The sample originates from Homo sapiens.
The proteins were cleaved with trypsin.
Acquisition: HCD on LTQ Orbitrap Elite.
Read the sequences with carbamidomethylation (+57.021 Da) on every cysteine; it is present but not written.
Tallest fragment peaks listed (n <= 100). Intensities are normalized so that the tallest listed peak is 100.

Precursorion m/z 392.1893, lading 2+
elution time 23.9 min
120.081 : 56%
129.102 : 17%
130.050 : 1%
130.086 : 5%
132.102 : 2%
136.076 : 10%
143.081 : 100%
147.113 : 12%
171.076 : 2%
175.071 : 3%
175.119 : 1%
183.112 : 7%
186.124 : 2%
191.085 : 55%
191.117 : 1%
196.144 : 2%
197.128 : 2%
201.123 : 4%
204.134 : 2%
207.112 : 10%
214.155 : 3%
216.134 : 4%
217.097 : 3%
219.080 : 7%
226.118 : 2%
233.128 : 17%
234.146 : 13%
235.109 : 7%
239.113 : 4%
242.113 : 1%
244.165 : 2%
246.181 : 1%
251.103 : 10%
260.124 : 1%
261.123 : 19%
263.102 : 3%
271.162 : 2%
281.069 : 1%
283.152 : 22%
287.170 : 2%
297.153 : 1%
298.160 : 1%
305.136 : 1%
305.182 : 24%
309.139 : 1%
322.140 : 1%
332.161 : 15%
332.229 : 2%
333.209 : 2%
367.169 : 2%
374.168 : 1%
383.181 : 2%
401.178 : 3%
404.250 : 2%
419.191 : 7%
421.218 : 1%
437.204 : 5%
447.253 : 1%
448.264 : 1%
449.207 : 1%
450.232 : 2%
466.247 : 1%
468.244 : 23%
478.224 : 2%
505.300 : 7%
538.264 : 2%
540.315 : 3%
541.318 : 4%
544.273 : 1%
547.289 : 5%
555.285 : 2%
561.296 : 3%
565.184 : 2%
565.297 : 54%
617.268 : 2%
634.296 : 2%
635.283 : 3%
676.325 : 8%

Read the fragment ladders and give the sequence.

Since the precursor at m/z 392.1893 has charge 2+, its neutral mass is 782.364 Da.

y series, C-terminal end first, starting from the mass of water plus a proton (19.018):
y1 147.113: +128.095 = K
y2 234.146: +87.033 = S
y3 305.182: +71.036 = A
y4 468.244: +163.062 = Y
y5 565.297: +97.053 = P
Delta mass, final y ion to intact peptide (MH+): 218.07 = a mass that would fit A + M(+15.99), or M + S

Result: [218.07]PYASK, incomplete where a mass is shown.

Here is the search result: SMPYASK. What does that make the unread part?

SM weighs 218.073, for the gap of 218.07.
Total: 782.363 Da calculated, 782.364 Da from the precursor.

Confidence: 0.99
Ion assignments:
- 147.113: y1
- 234.146: y2
- 305.182: y3
- 468.244: y4
- 565.297: y5
- 283.152: y5++
- 219.080: b2
- 129.102: y1-H2O
- 130.086: y1-NH3
- 216.134: y2-H2O
- 287.170: y3-H2O
- 450.232: y4-H2O
- 547.289: y5-H2O
- 191.085: a2
- 383.181: p-H2O++
- 322.140: int. YAS
- 332.161: int. PYA
- 419.191: int. PYAS
- 136.076: Imm-Y